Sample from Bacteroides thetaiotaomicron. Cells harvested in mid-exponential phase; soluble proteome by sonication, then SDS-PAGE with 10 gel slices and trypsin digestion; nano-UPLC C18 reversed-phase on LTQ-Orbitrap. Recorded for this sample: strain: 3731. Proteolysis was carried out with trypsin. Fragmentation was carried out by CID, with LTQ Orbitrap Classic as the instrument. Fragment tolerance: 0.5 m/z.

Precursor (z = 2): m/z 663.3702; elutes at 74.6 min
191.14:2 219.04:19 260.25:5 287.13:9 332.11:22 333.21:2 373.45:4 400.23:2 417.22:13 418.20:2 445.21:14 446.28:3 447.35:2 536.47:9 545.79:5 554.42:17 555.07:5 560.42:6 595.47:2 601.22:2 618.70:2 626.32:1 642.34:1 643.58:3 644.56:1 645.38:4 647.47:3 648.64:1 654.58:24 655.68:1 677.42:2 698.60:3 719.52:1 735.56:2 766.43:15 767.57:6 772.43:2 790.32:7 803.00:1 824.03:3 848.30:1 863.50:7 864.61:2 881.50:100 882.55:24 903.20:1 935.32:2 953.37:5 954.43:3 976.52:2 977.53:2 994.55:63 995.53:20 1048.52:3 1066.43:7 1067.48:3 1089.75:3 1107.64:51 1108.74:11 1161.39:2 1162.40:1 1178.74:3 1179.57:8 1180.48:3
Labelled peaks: 881.50: y(7); 994.55: y(8); 1107.64: y(9); 654.58: parent-18^2; 882.55: y(7) isotope; 332.11: b(3); 995.53: y(8) isotope; 219.04: b(2); 554.42: y(9)^2; 766.43: y(6); 445.21: b(4); 417.22: a(4); 1108.74: y(9) isotope; 536.47: y(4); 1179.57: b(10); 1066.43: b(9); 863.50: y(7)-18; 790.32: b(7); 560.42: b(5); 767.57: y(6) isotope; 260.25: y(2); 953.37: b(8); 373.45: y(3); 1067.48: b(9) isotope; 954.43: b(8) isotope; 1089.75: y(9)-18; 1048.52: b(9)-18; 647.47: y(5)-18; 1178.74: y(10); 1180.48: b(10) isotope; 446.28: b(4) isotope; 772.43: b(7)-18; 977.53: y(8)-17; 191.14: a(2); 864.61: y(7)-18 isotope; 648.64: y(5)-18 isotope
Best match: FALIDTEYILK (99%)
Modifications: none
Molecular formula: C64H100N12O18
Monoisotopic mass: 1324.7279 Da
Intensity explained: 88%
Backbone bonds with an ion: 9 of 10
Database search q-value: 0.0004
Measured neutral mass: 1324.726 Da
Order not fixed by the main ion series: T6-E7